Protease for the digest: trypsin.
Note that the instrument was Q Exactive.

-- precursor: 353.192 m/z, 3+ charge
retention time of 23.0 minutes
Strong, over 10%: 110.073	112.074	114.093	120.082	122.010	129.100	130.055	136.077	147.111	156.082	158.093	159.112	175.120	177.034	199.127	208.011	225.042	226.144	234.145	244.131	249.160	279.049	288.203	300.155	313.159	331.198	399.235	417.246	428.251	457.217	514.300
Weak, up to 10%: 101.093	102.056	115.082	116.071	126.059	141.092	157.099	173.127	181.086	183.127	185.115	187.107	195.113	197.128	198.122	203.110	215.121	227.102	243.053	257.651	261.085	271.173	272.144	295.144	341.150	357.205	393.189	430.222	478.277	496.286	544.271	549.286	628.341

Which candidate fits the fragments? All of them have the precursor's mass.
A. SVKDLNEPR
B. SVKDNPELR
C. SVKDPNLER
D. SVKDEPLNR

Best fit: B
Matched b and y ions stand at 4 for A, 9 for B, 5 for C and 4 for D.

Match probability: 99%
Matched peaks: imm(E) 102.056, y1-17 158.093, a2 159.112, y1 175.120, b2 187.107, y4(2+) 257.651, y2-17 271.173, y2 288.203, y3-18 399.235, y3 417.246, b4 430.222, y4-18 496.286, y4 514.300, b5 544.271, y5 628.341